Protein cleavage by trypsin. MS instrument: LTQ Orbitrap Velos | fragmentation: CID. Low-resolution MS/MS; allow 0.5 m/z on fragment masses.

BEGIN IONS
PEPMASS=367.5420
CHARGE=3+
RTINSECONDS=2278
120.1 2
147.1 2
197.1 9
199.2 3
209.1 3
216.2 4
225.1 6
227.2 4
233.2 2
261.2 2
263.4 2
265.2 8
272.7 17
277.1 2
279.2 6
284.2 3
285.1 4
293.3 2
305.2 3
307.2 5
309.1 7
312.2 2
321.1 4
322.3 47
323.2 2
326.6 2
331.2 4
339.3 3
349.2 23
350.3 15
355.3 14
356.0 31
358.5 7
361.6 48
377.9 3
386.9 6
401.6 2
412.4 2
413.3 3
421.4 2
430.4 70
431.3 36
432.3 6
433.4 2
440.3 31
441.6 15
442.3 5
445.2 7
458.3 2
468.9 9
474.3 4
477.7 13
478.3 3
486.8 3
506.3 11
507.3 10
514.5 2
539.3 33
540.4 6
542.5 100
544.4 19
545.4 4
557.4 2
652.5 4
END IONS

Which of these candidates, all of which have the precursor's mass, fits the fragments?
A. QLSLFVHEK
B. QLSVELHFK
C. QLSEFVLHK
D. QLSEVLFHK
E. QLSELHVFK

D = QLSEVLFHK. In terms of matched b and y ions, the counts are 7 for A, 10 for B, 9 for C, 13 for D and 9 for E.

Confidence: confident
Assigned peaks: 147.1 = y_1 | 284.2 = y_2 | 544.4 = y_4 | 272.7 = y_4++ | 322.3 = y_5++ | 430.4 = y_7++ | 458.3 = b_4 | 557.4 = b_5 | 468.9 = b_8-H2O++ | 477.7 = b_8++ or y_8-H2O++ | 361.6 = precursor-H2O+++ | 120.1 = imm. F | 545.4 = y_4 isotope